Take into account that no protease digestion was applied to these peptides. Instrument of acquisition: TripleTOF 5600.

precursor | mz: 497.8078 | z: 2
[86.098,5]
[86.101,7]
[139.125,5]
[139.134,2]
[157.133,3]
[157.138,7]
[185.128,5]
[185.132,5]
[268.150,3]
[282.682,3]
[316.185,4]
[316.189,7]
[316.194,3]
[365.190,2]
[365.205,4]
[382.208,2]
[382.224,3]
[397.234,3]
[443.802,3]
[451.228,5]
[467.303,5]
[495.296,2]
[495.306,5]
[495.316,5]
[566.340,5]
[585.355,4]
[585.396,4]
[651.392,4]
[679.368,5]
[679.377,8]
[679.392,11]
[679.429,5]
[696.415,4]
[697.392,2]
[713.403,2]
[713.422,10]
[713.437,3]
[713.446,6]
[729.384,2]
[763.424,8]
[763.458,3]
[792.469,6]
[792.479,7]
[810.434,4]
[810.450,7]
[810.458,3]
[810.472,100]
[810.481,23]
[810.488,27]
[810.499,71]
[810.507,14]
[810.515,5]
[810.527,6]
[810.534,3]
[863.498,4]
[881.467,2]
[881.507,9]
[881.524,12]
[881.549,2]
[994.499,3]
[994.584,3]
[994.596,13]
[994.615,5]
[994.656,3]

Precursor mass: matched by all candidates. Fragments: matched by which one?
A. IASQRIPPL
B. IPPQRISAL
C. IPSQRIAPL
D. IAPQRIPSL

Option: D; peptide: IAPQRIPSL. Series b and y, matched ions: 4 for A, 3 for B, 2 for C and 8 for D.

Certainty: confident
Marked peaks:
- 316.185: y(3)
- 713.437: y(6)
- 810.481: y(7)
- 881.524: y(8)
- 185.128: b(2)
- 566.340: b(5)
- 679.429: b(6)
- 863.498: b(8)
- 696.415: y(6)-17
- 792.469: y(7)-18
- 397.234: y(7)-17(2+)
- 157.133: a(2)
- 994.596: parent
- 86.098: immonium L/I